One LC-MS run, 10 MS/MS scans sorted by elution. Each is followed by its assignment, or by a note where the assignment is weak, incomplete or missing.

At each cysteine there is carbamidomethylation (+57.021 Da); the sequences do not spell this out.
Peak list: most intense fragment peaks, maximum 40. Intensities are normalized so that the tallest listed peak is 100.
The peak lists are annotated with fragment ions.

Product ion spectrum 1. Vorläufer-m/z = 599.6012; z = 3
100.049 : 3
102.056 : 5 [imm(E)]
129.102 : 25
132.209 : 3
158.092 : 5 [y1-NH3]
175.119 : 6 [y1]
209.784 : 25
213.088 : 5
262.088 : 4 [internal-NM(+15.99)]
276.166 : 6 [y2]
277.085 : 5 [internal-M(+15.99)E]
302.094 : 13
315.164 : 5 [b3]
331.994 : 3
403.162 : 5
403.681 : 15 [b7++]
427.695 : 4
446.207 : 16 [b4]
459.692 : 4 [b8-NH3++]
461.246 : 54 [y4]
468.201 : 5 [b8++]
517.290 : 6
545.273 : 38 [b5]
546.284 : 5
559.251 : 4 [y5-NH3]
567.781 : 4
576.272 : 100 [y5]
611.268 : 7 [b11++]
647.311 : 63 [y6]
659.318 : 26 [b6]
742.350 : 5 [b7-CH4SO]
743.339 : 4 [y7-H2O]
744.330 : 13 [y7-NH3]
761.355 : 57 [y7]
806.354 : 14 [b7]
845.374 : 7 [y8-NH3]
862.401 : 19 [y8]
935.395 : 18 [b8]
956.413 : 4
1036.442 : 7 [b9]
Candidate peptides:
#1 KGEMVNM(+15.99)ETNAN(+0.98)GQTR: 99%
Cleavages seen: 12 of 15 | Protein's organism: Liquorilactobacillus hordei

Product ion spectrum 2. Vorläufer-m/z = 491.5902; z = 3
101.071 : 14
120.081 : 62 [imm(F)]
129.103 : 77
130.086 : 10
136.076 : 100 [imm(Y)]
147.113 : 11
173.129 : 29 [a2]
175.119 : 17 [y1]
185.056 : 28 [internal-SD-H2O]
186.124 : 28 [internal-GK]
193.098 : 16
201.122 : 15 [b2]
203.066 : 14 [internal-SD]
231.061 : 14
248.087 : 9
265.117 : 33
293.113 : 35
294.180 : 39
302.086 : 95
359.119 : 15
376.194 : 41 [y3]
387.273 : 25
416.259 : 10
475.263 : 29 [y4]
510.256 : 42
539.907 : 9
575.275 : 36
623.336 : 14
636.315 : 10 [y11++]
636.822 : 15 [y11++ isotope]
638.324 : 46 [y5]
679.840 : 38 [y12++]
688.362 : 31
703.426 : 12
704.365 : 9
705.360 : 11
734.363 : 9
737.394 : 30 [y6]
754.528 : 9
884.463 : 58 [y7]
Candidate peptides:
#1 ISSDGKFVYVSNR at M+1: 99%
Cleavages seen: 8 of 12 | Protein's organism: Liquorilactobacillus hordei

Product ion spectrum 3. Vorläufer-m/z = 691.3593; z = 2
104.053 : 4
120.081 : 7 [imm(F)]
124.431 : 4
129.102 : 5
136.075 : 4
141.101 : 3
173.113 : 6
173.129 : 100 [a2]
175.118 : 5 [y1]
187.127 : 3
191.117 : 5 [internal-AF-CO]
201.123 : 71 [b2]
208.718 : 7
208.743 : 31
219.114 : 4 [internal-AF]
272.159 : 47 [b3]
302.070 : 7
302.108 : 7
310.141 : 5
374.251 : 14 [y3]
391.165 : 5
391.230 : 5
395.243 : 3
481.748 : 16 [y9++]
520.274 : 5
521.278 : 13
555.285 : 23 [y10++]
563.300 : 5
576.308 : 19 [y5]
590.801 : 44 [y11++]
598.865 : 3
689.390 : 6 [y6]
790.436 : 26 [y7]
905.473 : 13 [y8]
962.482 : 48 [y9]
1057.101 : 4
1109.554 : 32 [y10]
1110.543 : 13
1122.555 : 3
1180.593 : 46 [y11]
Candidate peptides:
#1 TVAFGDTLSDKAR at M+1: 99%
Cleavages seen: 9 of 12 | Protein's organism: Liquorilactobacillus hordei

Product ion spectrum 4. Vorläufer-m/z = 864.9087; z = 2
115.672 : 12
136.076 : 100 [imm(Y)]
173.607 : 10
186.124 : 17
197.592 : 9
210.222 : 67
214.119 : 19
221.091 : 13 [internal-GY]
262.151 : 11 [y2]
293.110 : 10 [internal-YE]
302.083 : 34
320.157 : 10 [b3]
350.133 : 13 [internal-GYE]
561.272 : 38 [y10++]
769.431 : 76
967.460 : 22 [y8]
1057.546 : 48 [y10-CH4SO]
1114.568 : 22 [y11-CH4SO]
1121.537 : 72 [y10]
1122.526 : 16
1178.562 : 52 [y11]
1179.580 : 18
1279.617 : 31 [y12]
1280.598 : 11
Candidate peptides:
#1 VGYETGPGPYGQM(+15.99)LSR at M+1: 90%
Cleavages seen: 6 of 15 | Protein's organism: Liquorilactobacillus hordei

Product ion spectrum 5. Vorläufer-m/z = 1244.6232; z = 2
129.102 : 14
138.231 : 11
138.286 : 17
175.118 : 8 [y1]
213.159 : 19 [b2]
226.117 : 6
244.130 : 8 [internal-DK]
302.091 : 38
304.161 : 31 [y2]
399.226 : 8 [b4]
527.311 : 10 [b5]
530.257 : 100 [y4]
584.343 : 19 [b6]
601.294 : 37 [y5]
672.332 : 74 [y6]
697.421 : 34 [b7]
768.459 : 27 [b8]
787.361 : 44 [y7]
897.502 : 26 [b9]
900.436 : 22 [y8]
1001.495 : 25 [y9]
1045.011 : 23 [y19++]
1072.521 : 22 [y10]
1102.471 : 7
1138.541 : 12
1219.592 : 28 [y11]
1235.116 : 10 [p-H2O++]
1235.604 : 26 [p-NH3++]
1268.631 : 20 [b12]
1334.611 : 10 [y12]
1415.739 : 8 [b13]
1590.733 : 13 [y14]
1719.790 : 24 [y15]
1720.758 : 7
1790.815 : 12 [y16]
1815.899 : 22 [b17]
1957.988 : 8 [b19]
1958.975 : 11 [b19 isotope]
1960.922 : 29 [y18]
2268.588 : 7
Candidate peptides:
#1 VLADKGLAEQQDFATIDAAPEER at M+1: 99%
Cleavages seen: 18 of 22 | Protein's organism: Liquorilactobacillus hordei

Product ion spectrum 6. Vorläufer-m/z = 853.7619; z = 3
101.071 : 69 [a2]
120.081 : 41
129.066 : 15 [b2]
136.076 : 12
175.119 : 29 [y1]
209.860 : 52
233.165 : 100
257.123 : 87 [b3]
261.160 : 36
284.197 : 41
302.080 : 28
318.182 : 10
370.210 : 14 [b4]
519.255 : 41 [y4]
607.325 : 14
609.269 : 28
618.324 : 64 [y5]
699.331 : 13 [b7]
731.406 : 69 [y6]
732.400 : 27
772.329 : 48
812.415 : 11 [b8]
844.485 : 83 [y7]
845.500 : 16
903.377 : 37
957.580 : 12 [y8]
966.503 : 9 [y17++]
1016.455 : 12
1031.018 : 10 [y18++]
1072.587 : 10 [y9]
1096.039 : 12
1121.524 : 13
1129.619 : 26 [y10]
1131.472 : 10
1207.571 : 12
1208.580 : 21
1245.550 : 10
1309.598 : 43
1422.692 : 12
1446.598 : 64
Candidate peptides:
#1 GAQLEEAINKM(+15.99)NN(+0.98)GDILLVENTR: 60%
#2 GAQLEEAINKM(+15.99)N(+0.98)NGDILLVENTR: 15%
#3 GAQLEEAIN(+0.98)KM(+15.99)NNGDILLVENTR: 15%
Protein's organism: Liquorilactobacillus hordei

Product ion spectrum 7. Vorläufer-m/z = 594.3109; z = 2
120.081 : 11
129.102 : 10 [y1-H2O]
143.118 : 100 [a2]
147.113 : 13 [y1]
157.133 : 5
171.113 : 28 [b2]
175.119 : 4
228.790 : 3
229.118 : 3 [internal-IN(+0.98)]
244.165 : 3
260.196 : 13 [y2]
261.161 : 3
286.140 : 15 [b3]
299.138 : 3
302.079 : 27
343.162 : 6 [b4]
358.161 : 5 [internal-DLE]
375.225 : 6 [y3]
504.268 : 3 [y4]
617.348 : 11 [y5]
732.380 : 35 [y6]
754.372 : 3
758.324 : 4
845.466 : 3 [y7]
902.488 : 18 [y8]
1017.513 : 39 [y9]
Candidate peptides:
#1 GIN(+0.98)GIDLEDIK: 99%
Cleavages seen: 9 of 10 | Protein's organism: Liquorilactobacillus hordei

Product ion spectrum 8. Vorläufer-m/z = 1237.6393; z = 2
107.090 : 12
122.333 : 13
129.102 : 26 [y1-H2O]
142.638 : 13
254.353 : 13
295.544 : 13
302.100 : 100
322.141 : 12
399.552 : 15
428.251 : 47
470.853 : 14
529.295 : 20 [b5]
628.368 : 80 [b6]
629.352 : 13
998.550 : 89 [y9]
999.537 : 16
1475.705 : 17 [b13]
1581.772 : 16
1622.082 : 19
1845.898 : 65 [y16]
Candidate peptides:
#1 SIKAEVPDEEYTIPLDEANIVK at M+1: 60%

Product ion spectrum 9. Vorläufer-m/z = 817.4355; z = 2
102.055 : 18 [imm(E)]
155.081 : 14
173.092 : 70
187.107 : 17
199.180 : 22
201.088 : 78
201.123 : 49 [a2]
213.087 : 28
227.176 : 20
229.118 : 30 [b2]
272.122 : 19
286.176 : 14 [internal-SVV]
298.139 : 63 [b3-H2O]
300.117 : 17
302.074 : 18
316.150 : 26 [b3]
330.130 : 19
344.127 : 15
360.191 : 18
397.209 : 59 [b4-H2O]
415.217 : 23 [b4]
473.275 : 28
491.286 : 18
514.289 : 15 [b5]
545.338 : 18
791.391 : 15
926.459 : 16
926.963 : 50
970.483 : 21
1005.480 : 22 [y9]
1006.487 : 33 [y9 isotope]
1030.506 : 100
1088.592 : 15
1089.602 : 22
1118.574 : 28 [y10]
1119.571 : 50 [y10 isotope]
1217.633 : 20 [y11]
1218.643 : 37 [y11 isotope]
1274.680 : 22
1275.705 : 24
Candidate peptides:
#1 DISVVLNTSLENAEK at M+2: 85%
Cleavages seen: 5 of 14 | Protein's organism: Liquorilactobacillus hordei

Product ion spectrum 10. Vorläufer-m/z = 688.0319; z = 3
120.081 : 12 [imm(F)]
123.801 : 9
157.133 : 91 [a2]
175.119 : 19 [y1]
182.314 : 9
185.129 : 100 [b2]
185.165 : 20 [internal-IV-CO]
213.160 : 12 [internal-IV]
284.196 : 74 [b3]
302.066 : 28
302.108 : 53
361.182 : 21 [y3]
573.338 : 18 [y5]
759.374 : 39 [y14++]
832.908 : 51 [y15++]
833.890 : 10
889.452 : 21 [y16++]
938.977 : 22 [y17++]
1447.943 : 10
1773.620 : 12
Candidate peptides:
#1 AIVLFGNASDKAWDLVADR at M+1: 90%
Cleavages seen: 7 of 18 | Protein's organism: Liquorilactobacillus hordei

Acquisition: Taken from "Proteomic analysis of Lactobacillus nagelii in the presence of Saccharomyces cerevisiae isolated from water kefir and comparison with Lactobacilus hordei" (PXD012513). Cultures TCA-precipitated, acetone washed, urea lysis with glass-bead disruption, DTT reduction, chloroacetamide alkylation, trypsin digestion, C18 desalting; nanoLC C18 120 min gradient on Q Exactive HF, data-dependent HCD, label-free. Sample details: organism: Liquorilactobacillus hordei; strain: TMW 1.1822; material: whole culture cells; treatment: none (single culture); time: 10 hour; medium: water kefir medium. The proteins were cleaved with trypsin. Precursors were fragmented using HCD; instrument: Q Exactive HF.